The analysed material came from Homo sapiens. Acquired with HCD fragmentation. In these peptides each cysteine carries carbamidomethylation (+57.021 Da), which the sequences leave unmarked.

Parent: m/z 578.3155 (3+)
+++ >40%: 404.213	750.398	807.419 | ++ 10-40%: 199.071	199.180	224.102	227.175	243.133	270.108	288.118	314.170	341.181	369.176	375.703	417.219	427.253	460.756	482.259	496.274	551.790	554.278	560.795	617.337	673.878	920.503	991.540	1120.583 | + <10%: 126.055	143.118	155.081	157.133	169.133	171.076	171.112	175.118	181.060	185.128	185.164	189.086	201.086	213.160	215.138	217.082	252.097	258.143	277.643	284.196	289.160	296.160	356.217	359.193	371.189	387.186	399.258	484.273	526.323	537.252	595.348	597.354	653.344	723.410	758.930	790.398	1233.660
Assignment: ESAVLLEAIGPVHQNR [99%]
Modified residues: none
Error: -1.2 ppm
Share of listed intensity explained: 90%
Cleavages seen: 14 of 15
Source protein: Phostensin (PPP1R18, Q6NYC8)
Residues: 74-89
Organism: Homo sapiens
Neutral mass: 1731.925 Da
Residues the ladder does not order: E1-S2
Marked peaks: 143.12 (int. AV-CO) | 155.08 (int. GP) | 157.13 (int. AI-CO) | 171.11 (int. AV) | 175.12 (y1+) | 185.13 (int. AI) | 185.16 (int. VL-CO) | 189.09 (a2+) | 199.07 (b2-H2O+) | 199.18 (int. LL-CO) | 201.09 (int. EA) | 213.16 (int. VL) | 215.14 (int. LE-CO) | 217.08 (b2+) | 227.18 (int. LL) | 243.13 (int. LE) | 258.14 (int. SAV) | 270.11 (b3-H2O+) | 277.64 (y4++) | 284.20 (int. AVL) | 288.12 (b3+) | 289.16 (y2+) | 296.16 (int. LEA-H2O) | 314.17 (int. LEA) | 356.22 (int. LLE) | 359.19 (a4+) | 369.18 (b4-H2O+) | 371.19 (int. EAIG) | 375.70 (y6++) | 387.19 (b4+) | 404.21 (y7++) | 417.22 (y3+) | 427.25 (int. LLEA) | 460.76 (y8++) | 482.26 (b5-H2O+) | 496.27 (y9++) | 537.25 (y4-NH3+) | 551.79 (y10-H2O++) | 554.28 (y4+) | 560.80 (y10++) | 595.35 (b6-H2O+) | 617.34 (y11++) | 653.34 (y5+) | 673.88 (y12++) | 723.41 (y13++) | 750.40 (y6+) | 758.93 (y14++) | 790.40 (y7-NH3+) | 807.42 (y7+) | 920.50 (y8+) | 991.54 (y9+) | 1120.58 (y10+) | 1233.66 (y11+)